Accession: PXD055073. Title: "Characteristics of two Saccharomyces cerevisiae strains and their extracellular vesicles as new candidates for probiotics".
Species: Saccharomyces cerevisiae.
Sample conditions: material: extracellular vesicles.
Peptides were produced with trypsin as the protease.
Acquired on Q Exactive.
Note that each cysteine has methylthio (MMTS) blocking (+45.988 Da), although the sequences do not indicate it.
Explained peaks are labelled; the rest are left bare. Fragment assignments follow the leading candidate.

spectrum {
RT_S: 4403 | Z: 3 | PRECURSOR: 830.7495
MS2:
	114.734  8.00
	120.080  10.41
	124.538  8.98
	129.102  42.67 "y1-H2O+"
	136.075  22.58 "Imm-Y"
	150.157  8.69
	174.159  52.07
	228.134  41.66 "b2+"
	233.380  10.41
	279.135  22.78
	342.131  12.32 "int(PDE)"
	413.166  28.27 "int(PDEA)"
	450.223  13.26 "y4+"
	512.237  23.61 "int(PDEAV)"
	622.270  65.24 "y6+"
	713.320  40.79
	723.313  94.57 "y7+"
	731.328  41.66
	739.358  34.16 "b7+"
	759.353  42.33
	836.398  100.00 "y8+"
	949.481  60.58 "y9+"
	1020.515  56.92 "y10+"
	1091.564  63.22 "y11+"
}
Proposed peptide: INPDEAVAYGAAVQAAILTGDESSK - highly likely, 90%
Matched intensity: 73%; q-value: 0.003; Observed mass: 2489.227 Da; Specificity: one end was not made by the enzyme; Stretches of unproven order: I1-N2, P3-V7, A8-Q14, G20-D21, E22-K25